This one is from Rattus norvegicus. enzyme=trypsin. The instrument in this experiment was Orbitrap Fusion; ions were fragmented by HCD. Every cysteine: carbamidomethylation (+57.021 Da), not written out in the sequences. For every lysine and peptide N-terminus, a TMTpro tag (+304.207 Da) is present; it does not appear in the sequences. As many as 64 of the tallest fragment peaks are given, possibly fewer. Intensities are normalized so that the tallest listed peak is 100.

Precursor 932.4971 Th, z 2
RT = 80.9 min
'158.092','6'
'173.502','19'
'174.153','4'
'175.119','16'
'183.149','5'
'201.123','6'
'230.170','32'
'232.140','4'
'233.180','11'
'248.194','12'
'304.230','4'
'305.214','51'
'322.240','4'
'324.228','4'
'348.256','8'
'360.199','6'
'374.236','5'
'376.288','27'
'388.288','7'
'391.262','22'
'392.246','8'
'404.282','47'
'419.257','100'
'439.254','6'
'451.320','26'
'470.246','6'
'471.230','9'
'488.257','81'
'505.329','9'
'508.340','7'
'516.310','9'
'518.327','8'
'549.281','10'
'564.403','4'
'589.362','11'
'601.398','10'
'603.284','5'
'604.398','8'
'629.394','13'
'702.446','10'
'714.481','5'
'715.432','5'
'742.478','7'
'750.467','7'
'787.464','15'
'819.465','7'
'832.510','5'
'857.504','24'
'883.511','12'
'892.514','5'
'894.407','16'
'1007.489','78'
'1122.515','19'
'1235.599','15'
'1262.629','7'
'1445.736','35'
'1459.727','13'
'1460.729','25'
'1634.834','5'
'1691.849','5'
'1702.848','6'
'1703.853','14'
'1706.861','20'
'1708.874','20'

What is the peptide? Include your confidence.
NPLLDLGAYDQQGR
Certainty: confident

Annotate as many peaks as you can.
419.257 b1+
488.257 y4+
1007.489 y9+
305.214 whole tag
1445.736 y13+
857.504 b5+
391.262 a1+
1122.515 y10+
894.407 y8+
175.119 y1+
1235.599 y11+
629.394 b3+
601.398 a3+
516.310 b2+
471.230 y4-NH3+
742.478 b4+
439.254 int PLLD
158.092 y1-NH3+
470.246 y4-H2O+
360.199 y3+
603.284 y5+
714.481 a4+
324.228 int PLL
232.140 y2+

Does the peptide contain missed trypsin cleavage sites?
Missed cleavages: none.

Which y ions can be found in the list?
y1, y2, y3, y4, y5, y8, y9, y10, y11 and y13.

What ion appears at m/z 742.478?
The ion b4+ gives the peak at m/z 742.478; it corresponds to the first 4 residues (NPLL), charge 1+.